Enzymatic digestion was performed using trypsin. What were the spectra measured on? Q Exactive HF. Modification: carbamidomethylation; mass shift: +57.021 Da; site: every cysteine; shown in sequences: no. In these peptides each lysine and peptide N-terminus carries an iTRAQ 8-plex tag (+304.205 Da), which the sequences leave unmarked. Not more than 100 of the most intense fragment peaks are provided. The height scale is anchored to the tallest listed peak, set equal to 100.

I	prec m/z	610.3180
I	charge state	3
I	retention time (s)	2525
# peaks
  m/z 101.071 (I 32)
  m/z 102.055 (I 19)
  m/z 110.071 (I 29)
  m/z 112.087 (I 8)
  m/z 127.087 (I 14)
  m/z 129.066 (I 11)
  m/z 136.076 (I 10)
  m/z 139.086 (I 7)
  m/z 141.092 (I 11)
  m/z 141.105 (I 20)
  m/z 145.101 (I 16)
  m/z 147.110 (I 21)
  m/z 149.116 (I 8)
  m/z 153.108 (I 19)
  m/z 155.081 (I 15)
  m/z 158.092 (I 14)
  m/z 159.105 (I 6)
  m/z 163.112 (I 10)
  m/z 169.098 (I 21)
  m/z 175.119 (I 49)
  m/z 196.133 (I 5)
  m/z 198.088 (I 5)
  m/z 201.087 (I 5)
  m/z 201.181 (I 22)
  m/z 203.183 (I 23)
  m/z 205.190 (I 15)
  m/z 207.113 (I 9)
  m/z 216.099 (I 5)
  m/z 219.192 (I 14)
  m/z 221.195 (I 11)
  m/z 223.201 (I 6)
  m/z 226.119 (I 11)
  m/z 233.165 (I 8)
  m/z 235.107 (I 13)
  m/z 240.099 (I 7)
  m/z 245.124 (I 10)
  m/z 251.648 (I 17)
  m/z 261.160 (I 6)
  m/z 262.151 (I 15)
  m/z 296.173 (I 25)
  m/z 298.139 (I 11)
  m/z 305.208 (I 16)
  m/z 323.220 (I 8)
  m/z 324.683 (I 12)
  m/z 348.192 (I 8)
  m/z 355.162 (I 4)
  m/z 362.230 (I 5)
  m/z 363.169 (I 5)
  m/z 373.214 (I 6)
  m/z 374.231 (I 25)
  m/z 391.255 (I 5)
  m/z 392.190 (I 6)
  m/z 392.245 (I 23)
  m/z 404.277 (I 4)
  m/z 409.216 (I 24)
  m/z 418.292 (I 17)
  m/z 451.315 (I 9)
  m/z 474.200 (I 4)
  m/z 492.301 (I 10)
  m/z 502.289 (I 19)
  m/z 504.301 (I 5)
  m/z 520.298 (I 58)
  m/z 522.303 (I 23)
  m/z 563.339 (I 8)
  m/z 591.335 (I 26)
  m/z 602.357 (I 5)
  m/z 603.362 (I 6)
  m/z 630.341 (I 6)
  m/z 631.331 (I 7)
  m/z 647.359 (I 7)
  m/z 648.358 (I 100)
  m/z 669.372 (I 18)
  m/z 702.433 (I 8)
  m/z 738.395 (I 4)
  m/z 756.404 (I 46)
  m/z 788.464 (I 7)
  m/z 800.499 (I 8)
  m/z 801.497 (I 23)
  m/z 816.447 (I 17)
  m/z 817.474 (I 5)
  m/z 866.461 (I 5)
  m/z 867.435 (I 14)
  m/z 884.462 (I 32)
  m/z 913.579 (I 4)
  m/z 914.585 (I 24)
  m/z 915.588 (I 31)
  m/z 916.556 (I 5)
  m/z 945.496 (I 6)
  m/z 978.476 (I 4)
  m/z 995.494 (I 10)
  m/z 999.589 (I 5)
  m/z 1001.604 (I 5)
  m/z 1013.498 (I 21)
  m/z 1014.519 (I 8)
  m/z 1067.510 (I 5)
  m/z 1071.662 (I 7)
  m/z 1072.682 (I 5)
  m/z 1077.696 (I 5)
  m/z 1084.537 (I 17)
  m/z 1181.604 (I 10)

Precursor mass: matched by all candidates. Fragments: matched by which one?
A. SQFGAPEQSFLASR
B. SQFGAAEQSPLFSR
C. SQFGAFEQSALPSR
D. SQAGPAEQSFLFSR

D (SQAGPAEQSFLFSR). Matching b and y ions: 4 for A, 8 for B, 4 for C and 16 for D.

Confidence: near certain
Assignments: 101.071 -> Imm-Q | 102.055 -> Imm-E | 112.087 -> Imm-R-NH3 | 127.087 -> int GP-CO | 129.066 -> int AG | 155.081 -> int GP | 158.092 -> y1-NH3+ | 169.098 -> int PA | 175.119 -> y1+ | 198.088 -> int QS-H2O | 201.087 -> int AE | 207.113 -> int SF-CO | 216.099 -> int QS | 226.119 -> int AGP | 233.165 -> int FL-CO | 235.107 -> int SF | 245.124 -> y2-NH3+ | 261.160 -> int FL | 262.151 -> y2+ | 298.139 -> int PAE | 348.192 -> int SFL | 355.162 -> int GPAE | 363.169 -> int QSF | 392.190 -> y3-NH3+ | 392.245 -> b1+ | 409.216 -> y3+ | 492.301 -> a2+ | 502.289 -> b2-H2O+ | 504.301 -> y4-H2O+ | 520.298 -> b2+ | 522.303 -> y4+ | 563.339 -> a3+ | 591.335 -> b3+ | 630.341 -> b4-H2O+ | 631.331 -> b4-NH3+ | 648.358 -> b4+ | 669.372 -> y5+ | 738.395 -> y6-H2O+ | 756.404 -> y6+ | 816.447 -> b6+ | 866.461 -> y7-H2O+ | 867.435 -> y7-NH3+ | 884.462 -> y7+ | 945.496 -> b7+ | 995.494 -> y8-H2O+ | 1013.498 -> y8+ | 1067.510 -> y9-NH3+ | 1084.537 -> y9+ | 1181.604 -> y10+